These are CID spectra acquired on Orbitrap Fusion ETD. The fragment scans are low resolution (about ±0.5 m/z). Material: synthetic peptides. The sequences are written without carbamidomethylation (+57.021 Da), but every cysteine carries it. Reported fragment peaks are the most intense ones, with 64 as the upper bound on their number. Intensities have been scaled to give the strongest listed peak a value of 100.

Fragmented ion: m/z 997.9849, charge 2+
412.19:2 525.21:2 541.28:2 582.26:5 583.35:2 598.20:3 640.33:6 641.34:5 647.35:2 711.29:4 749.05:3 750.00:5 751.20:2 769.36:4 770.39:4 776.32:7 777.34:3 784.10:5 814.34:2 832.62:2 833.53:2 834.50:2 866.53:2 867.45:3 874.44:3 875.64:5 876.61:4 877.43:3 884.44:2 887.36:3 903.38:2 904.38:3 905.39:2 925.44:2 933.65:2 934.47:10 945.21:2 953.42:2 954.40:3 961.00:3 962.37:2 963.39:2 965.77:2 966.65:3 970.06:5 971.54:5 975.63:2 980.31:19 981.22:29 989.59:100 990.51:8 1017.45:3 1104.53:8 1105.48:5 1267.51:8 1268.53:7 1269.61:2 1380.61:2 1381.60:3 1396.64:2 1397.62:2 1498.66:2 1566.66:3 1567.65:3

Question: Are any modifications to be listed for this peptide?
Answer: No modification to report.

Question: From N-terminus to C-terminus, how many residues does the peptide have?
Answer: The peptide has 19 residues.

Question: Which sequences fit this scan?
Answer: QNSVGEIYSLQGHGFGSSK
Estimated confidence: secure

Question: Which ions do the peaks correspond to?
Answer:
525.21: y5
582.26: y6
776.32: y8
904.38: y9
1017.45: y10
1104.53: y11
1267.51: y12
1380.61: y13
1566.66: y15
887.36: y9-NH3
412.19: b4-NH3
598.20: b6-NH3
711.29: b7-NH3
874.44: b8-NH3
1396.64: b13-NH3
583.35: y6 isotope
777.34: y8 isotope
905.39: y9 isotope
1105.48: y11 isotope
1268.53: y12 isotope
1397.62: b13-NH3 isotope
1567.65: y15 isotope

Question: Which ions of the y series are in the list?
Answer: y5, y6, y8, y9, y10, y11, y12, y13 and y15.